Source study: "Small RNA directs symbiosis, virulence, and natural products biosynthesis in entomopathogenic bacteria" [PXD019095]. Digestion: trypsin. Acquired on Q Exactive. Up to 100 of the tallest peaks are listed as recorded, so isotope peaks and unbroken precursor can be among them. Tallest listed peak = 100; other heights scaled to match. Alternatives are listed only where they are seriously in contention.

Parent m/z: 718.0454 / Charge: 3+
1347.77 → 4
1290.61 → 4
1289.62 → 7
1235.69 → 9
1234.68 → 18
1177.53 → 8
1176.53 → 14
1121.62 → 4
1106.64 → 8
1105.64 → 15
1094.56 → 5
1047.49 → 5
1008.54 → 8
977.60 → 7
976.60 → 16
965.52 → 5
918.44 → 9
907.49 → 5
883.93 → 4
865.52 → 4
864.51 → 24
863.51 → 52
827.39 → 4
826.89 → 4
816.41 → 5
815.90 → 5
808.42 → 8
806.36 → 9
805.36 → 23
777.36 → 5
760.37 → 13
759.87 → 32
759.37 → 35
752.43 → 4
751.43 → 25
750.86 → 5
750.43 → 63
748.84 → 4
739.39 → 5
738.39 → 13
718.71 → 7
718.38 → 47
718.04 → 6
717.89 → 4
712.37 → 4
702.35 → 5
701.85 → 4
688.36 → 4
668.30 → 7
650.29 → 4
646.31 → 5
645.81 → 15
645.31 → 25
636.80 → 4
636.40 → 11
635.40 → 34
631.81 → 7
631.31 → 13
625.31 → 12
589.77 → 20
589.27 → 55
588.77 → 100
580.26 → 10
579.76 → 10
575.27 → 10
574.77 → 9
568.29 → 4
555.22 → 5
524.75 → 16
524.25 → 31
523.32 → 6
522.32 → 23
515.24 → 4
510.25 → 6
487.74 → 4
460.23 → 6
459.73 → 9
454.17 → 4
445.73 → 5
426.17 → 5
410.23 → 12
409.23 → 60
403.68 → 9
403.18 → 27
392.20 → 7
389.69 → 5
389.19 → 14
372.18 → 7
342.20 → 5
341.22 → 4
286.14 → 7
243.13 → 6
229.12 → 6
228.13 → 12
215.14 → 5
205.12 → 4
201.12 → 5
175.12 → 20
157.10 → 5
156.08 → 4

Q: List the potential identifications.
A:
1. SDNHTLHIEEILDLLPHR (confidence 0.99)

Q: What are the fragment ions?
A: 175.12 (y1), 201.12 (internal LD-CO), 205.12 (y3 2+), 215.14 (internal TL), 229.12 (internal LD), 243.13 (internal IE), 342.20 (internal ILD), 372.18 (internal IEE), 392.20 (y3-NH3), 403.18 (b7 2+), 403.68 (b7 2+ 13C), 409.23 (y3), 410.23 (y3 13C), 426.17 (a4), 454.17 (b4), 459.73 (b8 2+), 460.23 (b8 2+ 13C), 515.24 (b9-H2O 2+), 522.32 (y4), 523.32 (y4 13C), 524.25 (b9 2+), 524.75 (b9 2+ 13C), 555.22 (b5), 579.76 (b10-H2O 2+), 580.26 (b10-NH3 2+), 588.77 (b10 2+), 589.27 (b10 2+ 13C), 589.77 (b10 2+ 13C2), 635.40 (y5), 636.40 (y5 13C), 636.80 (b11-NH3 2+), 645.31 (b11 2+), 645.81 (b11 2+ 13C), 646.31 (b11 2+ 13C2), 650.29 (b6-H2O), 668.30 (b6), 701.85 (b12 2+), 702.35 (b12 2+ 13C), 712.37 (p-NH3 3+), 718.04 (p 3+), 750.43 (y6), 750.86 (b13-NH3 2+), 751.43 (y6 13C), 752.43 (y6 13C2), 759.37 (b13 2+), 759.87 (b13 2+ 13C), 760.37 (b13 2+ 13C2), 777.36 (a7), 805.36 (b7), 806.36 (b7 13C), 815.90 (b14 2+), 816.41 (b14 2+ 13C), 863.51 (y7), 864.51 (y7 13C), 865.52 (y7 13C2), 918.44 (b8), 976.60 (y8), 977.60 (y8 13C), 1047.49 (b9), 1105.64 (y9), 1106.64 (y9 13C), 1176.53 (b10), 1177.53 (b10 13C), 1234.68 (y10), 1235.69 (y10 13C), 1289.62 (b11), 1290.61 (b11 13C), 1347.77 (y11)

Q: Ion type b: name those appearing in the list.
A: b4, b5, b6, b7, b8, b9, b10, b11, b12, b13 and b14.

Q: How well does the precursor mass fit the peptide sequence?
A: The m/z calculates to 718.0430, so the error is +3.3 ppm.

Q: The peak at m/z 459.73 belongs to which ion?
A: Ion: b8 2+. m/z: 459.73. Corresponds to the first 8 residues (SDNHTLHI), charge 2+.

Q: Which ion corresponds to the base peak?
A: mz=588.77; ion=b10 2+; description=the first 10 residues (SDNHTLHIEE), charge 2+